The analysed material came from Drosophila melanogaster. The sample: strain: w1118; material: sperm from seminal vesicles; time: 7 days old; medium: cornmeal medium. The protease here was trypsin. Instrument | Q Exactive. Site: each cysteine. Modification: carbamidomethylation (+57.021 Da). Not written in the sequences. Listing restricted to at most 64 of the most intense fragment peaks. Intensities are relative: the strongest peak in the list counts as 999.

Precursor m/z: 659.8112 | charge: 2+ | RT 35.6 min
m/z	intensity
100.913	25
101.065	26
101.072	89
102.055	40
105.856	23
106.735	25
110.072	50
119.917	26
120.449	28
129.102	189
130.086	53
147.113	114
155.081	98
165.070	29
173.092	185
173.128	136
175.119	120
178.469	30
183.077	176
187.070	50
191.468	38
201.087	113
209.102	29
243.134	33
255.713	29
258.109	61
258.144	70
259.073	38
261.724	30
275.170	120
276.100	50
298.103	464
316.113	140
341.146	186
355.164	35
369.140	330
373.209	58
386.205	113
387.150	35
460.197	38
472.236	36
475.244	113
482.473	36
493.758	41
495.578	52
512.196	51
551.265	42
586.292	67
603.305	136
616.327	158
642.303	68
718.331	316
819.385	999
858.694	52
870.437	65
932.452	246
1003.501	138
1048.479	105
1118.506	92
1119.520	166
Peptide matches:
  EADALTDQAEQK	very strong
Elemental formula: C53H87N15O24 | Calculated monoisotopic mass: 1317.6048 Da | Mass error: +2.3 ppm | Bond coverage: 9 of 11
Fragment matches:
100.913	25	n/a
101.065	26	n/a
101.072	89	Imm-Q
102.055	40	a1
105.856	23	n/a
106.735	25	n/a
110.072	50	n/a
119.917	26	n/a
120.449	28	n/a
129.102	189	y1-H2O
130.086	53	y1-NH3
147.113	114	y1
155.081	98	n/a
165.070	29	n/a
173.092	185	a2
173.128	136	n/a
175.119	120	n/a
178.469	30	n/a
183.077	176	b2-H2O
187.070	50	internal-AD
191.468	38	n/a
201.087	113	b2
209.102	29	n/a
243.134	33	n/a
255.713	29	n/a
258.109	61	internal-EQ
258.144	70	y2-NH3
259.073	38	n/a
261.724	30	n/a
275.170	120	y2
276.100	50	n/a
298.103	464	b3-H2O
316.113	140	b3
341.146	186	n/a
355.164	35	n/a
369.140	330	b4-H2O
373.209	58	n/a
386.205	113	y3-H2O
387.150	35	b4
460.197	38	n/a
472.236	36	n/a
475.244	113	y4
482.473	36	n/a
493.758	41	n/a
495.578	52	n/a
512.196	51	n/a
551.265	42	y10-NH3(2+)
586.292	67	y5-NH3
603.305	136	y5
616.327	158	n/a
642.303	68	n/a
718.331	316	y6
819.385	999	y7
858.694	52	n/a
870.437	65	n/a
932.452	246	y8
1003.501	138	y9
1048.479	105	n/a
1118.506	92	n/a
1119.520	166	n/a